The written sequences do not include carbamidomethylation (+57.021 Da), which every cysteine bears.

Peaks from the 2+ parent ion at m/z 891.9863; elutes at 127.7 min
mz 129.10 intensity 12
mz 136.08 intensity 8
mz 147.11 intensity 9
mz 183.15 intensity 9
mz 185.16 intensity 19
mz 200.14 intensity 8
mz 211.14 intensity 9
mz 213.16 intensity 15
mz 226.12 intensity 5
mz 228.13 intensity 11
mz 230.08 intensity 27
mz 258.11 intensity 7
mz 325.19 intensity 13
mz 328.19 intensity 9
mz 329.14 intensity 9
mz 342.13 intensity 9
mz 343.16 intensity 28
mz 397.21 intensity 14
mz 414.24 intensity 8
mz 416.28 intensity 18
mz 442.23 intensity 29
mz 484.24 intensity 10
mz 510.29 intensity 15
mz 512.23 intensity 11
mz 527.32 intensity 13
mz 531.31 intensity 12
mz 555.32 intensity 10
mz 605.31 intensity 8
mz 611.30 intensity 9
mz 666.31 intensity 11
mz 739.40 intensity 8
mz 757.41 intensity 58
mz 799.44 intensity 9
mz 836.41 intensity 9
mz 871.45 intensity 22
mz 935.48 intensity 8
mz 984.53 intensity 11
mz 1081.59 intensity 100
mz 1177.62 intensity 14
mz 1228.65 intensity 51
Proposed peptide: LVDNIFPLNPEDGLVK, 99%
Elemental formula: C82H131N19O25
Theoretical neutral mass: 1781.9564 Da
Precursor mass error: +1.0 ppm
Bonds covered: 11 of 15
Protein match: EFR3 (MEDL_44785, A0A8S3TLF2)
Location: 17-32
Precursor neutral mass: 1781.958 Da
Order taken from the database: L1-V2, P10-E11, G13-V15
Ions assigned: y1-H2O 129.10 | y1 147.11 | int. PL-CO 183.15 | a2 185.16 | int. NI-CO 200.14 | int. PL 211.14 | b2 213.16 | int. NI 228.13 | int. DN 230.08 | int. PLN 325.19 | b3 328.19 | int. VDN 329.14 | int. PED 342.13 | int. DNI 343.16 | a4 414.24 | y4 416.28 | b4 442.23 | int. PEDGL 512.23 | a5 527.32 | y5 531.31 | b5 555.32 | int. PEDGLV 611.30 | y7-H2O 739.40 | y7 757.41 | b7 799.44 | y8 871.45 | y9 984.53 | y10 1081.59 | y11 1228.65

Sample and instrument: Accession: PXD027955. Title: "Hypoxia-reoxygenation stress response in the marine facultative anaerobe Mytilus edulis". The sample was sourced from Mytilus edulis. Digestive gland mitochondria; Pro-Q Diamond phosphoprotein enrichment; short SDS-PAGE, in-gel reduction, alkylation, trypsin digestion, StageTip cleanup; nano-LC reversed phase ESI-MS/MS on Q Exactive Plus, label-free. Conditions of this sample: material: digestive gland mitochondria; extract: phosphoprotein enrichment; treatment: normoxic control. Digestion enzyme: trypsin.